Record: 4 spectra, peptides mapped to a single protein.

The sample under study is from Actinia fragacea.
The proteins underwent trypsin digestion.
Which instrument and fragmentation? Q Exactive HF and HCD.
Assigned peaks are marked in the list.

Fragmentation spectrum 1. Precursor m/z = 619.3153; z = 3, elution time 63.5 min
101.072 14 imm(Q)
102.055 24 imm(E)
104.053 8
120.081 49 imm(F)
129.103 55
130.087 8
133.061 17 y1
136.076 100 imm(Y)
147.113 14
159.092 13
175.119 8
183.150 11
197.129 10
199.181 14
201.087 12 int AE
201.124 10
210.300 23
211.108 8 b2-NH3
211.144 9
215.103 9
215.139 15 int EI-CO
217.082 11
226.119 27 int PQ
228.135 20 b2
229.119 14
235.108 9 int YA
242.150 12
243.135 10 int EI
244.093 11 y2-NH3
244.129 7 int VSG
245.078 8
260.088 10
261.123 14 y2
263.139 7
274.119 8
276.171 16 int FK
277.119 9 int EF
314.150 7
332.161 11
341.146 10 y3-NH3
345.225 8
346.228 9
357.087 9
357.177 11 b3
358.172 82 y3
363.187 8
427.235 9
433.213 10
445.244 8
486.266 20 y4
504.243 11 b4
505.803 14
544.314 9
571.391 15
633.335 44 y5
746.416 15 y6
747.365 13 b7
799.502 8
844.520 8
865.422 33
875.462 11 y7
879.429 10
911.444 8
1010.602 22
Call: VQEFVSGYAEIFKPQN - 99%

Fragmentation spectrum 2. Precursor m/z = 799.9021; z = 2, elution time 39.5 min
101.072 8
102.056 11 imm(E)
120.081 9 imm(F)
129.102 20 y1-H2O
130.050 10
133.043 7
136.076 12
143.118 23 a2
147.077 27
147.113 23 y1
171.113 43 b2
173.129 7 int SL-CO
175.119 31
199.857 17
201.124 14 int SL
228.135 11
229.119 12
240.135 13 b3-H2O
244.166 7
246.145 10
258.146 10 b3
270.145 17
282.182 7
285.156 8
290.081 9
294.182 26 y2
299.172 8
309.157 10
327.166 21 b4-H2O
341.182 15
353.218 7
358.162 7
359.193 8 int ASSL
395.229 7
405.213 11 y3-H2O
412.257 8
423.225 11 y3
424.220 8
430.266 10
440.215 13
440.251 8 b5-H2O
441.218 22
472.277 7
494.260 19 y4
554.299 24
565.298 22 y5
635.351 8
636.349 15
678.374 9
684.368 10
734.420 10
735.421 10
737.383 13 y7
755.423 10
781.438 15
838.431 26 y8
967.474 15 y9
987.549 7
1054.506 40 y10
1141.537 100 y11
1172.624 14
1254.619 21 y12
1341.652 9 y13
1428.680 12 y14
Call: VASSLSSETTAAAEFK - 99%

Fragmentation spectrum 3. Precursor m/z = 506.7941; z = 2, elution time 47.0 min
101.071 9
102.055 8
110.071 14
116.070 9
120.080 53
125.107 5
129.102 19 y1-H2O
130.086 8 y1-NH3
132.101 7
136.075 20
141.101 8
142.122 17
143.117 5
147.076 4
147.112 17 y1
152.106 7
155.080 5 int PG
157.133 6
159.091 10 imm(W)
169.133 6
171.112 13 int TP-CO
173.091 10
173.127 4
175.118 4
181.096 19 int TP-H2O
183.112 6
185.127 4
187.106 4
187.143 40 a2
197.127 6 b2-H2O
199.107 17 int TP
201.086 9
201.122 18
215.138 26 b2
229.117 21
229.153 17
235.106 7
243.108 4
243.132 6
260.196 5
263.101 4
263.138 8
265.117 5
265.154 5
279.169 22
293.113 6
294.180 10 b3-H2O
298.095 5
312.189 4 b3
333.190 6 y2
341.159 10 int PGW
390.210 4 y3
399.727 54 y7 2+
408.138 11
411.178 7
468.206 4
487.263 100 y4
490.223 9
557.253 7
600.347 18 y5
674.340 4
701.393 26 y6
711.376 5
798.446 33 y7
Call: LTPTIPGWK - 99%

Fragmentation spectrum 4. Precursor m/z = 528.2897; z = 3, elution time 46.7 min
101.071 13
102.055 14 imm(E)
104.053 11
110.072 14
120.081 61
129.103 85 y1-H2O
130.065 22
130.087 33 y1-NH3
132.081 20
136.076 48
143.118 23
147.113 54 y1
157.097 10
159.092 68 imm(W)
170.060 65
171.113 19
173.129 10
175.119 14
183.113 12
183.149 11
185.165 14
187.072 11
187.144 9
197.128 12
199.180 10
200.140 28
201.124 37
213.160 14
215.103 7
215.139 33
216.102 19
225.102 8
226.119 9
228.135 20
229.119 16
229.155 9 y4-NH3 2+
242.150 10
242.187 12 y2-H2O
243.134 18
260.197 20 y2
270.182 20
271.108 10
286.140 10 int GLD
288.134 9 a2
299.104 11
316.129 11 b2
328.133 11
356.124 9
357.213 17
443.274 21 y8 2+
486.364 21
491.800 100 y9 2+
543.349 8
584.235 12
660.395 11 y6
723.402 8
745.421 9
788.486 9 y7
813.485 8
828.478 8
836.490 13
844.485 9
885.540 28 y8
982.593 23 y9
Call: WEGLDPPKEGITIK - 99%

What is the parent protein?
phosphoenolpyruvate carboxykinase (GTP) (LOC116303070, A0A6P8IMW7, Actinia tenebrosa).

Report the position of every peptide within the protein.
VQEFVSGYAEIFKPQN (48-63), LTPTIPGWK (319-327), WEGLDPPKEGITIK (393-406), VASSLSSETTAAAEFK (478-493).

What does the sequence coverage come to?
The coverage comes to 55 of 644 residues, or 9%.